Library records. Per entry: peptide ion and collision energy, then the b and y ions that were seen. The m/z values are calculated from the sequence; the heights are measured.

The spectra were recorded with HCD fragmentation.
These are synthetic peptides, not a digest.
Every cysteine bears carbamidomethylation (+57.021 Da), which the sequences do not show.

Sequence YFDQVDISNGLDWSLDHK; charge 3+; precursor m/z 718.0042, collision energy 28
147.113 197 y1+
284.172 185 y2+
311.139 521 b2+
399.199 144 y3+
426.166 219 b3+
450.714 66 y7++
512.283 123 y4+
535.767 58 y9++
554.225 207 b4+
599.315 364 y5+
636.304 423 y11++
653.293 63 b5+
692.846 188 y12++
750.360 463 y13++
768.320 119 b6+
785.394 447 y6+
799.894 466 y14++
863.923 258 y15++
881.404 57 b7+
900.421 619 y7+
921.437 999 y16++
994.971 344 y17++
1013.505 143 y8+
1070.526 302 y9+
1139.500 69 b10+
1184.569 137 y10+
1271.601 430 y11+
1384.686 63 y12+
1499.713 142 y13+

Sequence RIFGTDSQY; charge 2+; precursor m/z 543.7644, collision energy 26
182.081 685 y1+
270.192 176 b2+
288.169 12 b5++
310.140 87 y2+
345.682 67 b6++
389.198 211 b7++
397.172 29 y3+
417.261 226 b3+
453.227 45 b8++
474.282 90 b4+
575.330 282 b5+
613.246 4 y5+
670.268 17 y6+
690.357 741 b6+
777.389 498 b7+
817.336 35 y7+
905.448 999 b8+

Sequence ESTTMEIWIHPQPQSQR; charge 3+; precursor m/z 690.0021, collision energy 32
175.119 50 y1+
217.082 58 b2+
420.720 55 y7++
489.249 270 y8++
545.791 65 y9++
615.321 168 y5+
638.831 213 y10++
695.373 221 y11++
743.379 30 y6+
759.894 289 y12++
825.414 246 y13++
840.432 999 y7+
875.938 133 y14++
926.462 23 y15++
977.491 397 y8+
1090.575 96 y9+
1276.655 78 y10+

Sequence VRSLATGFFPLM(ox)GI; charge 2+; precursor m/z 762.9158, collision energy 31
132.102 11 y1+
189.123 35 y2+
256.177 20 b2+
336.159 418 y3+
343.203 15 b7++
343.209 15 b3+
416.737 24 b8++
449.243 41 y4+
456.293 29 b4+
490.272 56 b9++
527.330 75 b5+
538.798 145 b10++
546.296 718 y5+
595.340 54 b11++
628.378 54 b6+
668.858 17 b12++
685.399 44 b7+
693.364 128 y6+
697.368 9 b13++
832.468 268 b8+
897.454 4 y8+
979.536 999 b9+
998.502 6 y9+
1076.589 11 b10+
1189.673 244 b11+
1336.708 18 b12+
1393.730 9 b13+

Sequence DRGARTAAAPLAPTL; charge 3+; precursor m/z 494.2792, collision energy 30
132.102 57 y1+
233.150 46 y2+
330.202 173 y3+
400.212 8 b8++
401.239 9 y4+
435.731 68 b9++
484.257 38 b10++
540.799 339 b11++
576.318 999 b12++
624.844 17 b13++
675.368 93 b14++

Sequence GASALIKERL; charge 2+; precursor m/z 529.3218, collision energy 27
129.066 82 b2+
132.102 34 y1+
216.098 154 b3+
287.135 275 b4+
288.203 108 y2+
329.716 44 y5++
386.258 175 y6++
400.219 330 b5+
417.246 250 y3+
421.777 220 y7++
463.775 226 b9++
465.293 714 y8++
500.811 78 y9++
513.303 91 b6+
545.341 605 y4+
658.425 999 y5+
770.441 68 b8+
771.509 488 y6+
842.546 200 y7+
929.578 183 y8+

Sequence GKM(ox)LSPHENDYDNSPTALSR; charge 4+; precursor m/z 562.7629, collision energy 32
175.119 101 y1+
186.124 241 b2+
262.151 137 y2+
322.690 739 y6++
333.159 28 b3+
366.206 40 y7++
375.235 301 y3+
384.197 34 b7++
446.272 420 y4+
448.718 83 b8++
505.740 45 b9++
533.275 116 b5+
535.560 110 b14+++
547.320 572 y5+
639.298 150 y17+++
644.373 999 y6+
644.785 116 b11++
702.298 423 b12++
731.405 65 y7+
759.320 373 b13++
767.387 56 b7+
802.836 99 b14++
896.429 44 b8+